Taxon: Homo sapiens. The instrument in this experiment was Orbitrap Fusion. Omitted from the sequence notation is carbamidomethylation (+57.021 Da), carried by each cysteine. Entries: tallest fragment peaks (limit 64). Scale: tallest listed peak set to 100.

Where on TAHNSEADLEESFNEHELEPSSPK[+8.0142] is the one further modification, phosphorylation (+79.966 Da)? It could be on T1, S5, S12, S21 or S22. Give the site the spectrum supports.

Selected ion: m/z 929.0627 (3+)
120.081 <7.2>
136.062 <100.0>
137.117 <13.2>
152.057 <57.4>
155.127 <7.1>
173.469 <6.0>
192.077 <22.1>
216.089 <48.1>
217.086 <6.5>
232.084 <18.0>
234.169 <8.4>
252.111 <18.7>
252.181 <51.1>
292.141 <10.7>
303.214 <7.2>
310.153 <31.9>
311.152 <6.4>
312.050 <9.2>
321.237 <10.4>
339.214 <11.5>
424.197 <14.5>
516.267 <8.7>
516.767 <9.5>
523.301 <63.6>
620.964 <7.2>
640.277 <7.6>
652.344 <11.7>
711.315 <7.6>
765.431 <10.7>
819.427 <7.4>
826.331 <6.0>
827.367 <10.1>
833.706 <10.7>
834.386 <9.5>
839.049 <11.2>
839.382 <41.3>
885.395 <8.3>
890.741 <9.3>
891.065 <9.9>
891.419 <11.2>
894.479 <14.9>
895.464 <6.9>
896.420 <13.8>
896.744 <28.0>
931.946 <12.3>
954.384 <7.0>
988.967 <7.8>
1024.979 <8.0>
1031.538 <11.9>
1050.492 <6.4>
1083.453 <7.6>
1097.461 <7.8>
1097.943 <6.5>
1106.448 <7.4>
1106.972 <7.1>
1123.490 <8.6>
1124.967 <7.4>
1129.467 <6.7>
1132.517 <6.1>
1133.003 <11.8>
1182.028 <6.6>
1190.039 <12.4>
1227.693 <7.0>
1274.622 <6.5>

S12 carries the modification: TAHNSEADLEES[+79.9663]FNEHELEPSSPK[+8.0142]. S12, not S5, is consistent with b(6) at 640.277 and b(8) at 826.331. Take y(5) at 523.301, y(8) at 894.479 and y(9) at 1031.538: this evidence fits S12 and not S21. The signal assigned to y(5) at 523.301, y(8) at 894.479 and y(9) at 1031.538 is compatible with S12 and not with S22.

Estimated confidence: 0.99
Labelled peaks:
155.127 → y(1)
252.181 → y(2)
339.214 → y(3)
523.301 → y(5)
652.344 → y(6)
765.431 → y(7)
894.479 → y(8)
1031.538 → y(9)
516.267 → y(9) 2+
1274.622 → y(11)
310.153 → b(3)
424.197 → b(4)
640.277 → b(6)
711.315 → b(7)
826.331 → b(8)
137.117 → y(1)-H2O
234.169 → y(2)-H2O
988.967 → y(17)-H3PO4 2+
1129.467 → y(19)-NH3 2+
1132.517 → y(20)-H3PO4 2+
292.141 → b(3)-H2O
896.420 → prec-H3PO4 3+
120.081 → imm(F)
311.152 → b(3) isotope
516.767 → y(9) 2+ isotope
896.744 → prec-H3PO4 3+ isotope
1133.003 → y(20)-H3PO4 2+ isotope